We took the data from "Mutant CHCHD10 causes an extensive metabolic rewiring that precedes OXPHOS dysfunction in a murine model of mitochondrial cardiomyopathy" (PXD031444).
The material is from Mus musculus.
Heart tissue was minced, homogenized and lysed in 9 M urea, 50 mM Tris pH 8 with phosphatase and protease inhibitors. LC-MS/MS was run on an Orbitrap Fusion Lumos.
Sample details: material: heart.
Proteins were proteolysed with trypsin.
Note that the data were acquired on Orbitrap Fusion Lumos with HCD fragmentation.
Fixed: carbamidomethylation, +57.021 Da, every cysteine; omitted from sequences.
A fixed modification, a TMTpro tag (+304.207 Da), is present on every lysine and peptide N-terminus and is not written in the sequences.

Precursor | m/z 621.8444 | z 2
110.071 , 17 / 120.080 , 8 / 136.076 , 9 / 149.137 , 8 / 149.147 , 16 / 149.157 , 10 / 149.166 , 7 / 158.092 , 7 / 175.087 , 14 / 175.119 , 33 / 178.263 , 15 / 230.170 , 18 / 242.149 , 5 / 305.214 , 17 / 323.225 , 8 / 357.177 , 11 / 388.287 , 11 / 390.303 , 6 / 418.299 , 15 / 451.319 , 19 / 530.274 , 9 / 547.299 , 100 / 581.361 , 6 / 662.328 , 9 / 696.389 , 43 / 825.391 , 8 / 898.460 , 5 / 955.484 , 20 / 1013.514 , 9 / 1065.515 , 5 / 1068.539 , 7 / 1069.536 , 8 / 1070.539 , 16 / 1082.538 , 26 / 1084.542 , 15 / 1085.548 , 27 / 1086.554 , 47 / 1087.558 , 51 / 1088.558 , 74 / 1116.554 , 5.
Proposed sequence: LYDW[Oxidation]GLR
Probability correct: 90%
Modifications: oxidation on W4
Monoisotopic mass: 1241.6729 Da
Intensity explained: 39%
Taxon: Mus musculus
Precursor neutral mass: 1241.674 Da
Residues whose order the peaks leave open: none
Annotation:
136.076,imm. Y
158.092,y1-NH3
175.119,y1
305.214,cleaved tag
390.303,a1
418.299,b1
530.274,y4-NH3
547.299,y4
581.361,b2
662.328,y5
696.389,b3
825.391,y6
898.460,b4
955.484,b5